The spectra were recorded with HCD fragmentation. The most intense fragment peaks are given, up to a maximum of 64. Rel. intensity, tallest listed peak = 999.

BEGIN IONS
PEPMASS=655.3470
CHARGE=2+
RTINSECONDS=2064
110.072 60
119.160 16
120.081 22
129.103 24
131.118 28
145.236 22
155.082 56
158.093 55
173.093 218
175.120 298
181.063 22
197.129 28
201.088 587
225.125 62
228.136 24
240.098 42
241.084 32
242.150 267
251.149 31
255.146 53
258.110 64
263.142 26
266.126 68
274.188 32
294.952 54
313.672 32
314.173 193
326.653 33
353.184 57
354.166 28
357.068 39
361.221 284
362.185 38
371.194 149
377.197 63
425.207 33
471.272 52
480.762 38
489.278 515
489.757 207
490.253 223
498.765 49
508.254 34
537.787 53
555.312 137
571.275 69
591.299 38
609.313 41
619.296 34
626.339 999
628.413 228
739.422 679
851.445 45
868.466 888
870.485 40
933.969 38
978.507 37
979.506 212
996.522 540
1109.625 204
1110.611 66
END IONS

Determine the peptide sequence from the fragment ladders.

Since the precursor at m/z 655.3470 has charge 2+, its neutral mass is 1308.679 Da.

The y series goes from the C-terminus, and its starting value is water plus a proton (19.018):
y1 175.120: +156.102 = R
y2 274.188: +99.068 = V
y3 361.221: +87.033 = S
y4 489.278: +128.057 = Q
y5 626.339: +137.061 = H
y6 739.422: +113.083 = L/I
y7 868.466: +129.044 = E
y8 996.522: +128.056 = Q
The last y ion falls 313.16 short of MH+, which corresponds to a gap (residues unknown)

Starting from a proton (1.007), the b series reads from the N-terminus:
b2 201.088: +200.081 = a gap consistent with A + E
b3 314.173: +113.085 = L/I
b5 571.275: +257.102 = a gap consistent with A + W, or C(+57.02) + P, or E + Q

Together the steps give (200.081 Da)LQELHQSVR, with each open stretch written as its mass. Mass does not tell L from I, so L stands for either.

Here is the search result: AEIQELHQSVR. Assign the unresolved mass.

AE accounts for the 200.081 gap (calc. 200.080).
The whole peptide comes to 1308.679 Da, against 1308.679 measured.

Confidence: almost certain, 99%
Ions assigned: 626.339 [y5], 868.466 [y7], 739.422 [y6], 201.088 [b2], 996.522 [y8], 489.278 [y4], 175.120 [y1], 361.221 [y3], 242.150 [internal IQ], 490.253 [y8-NH3(2+)], 173.093 [a2], 979.506 [y8-NH3], 489.757 [y8-H2O(2+)], 314.173 [b3], 371.194 [internal EIQ], 555.312 [y9(2+)], 571.275 [b5], 266.126 [internal HQ], 258.110 [internal QE], 110.072 [H immonium], 353.184 [internal EIQ-H2O], 158.093 [y1-NH3], 471.272 [y4-H2O], 498.765 [y8(2+)], 851.445 [y7-NH3], 240.098 [internal QE-H2O], 609.313 [y5-NH3], 978.507 [y8-H2O], 508.254 [internal QELH], 425.207 [b4-NH3], 274.188 [y2], 313.672 [y5(2+)], 251.149 [internal LH]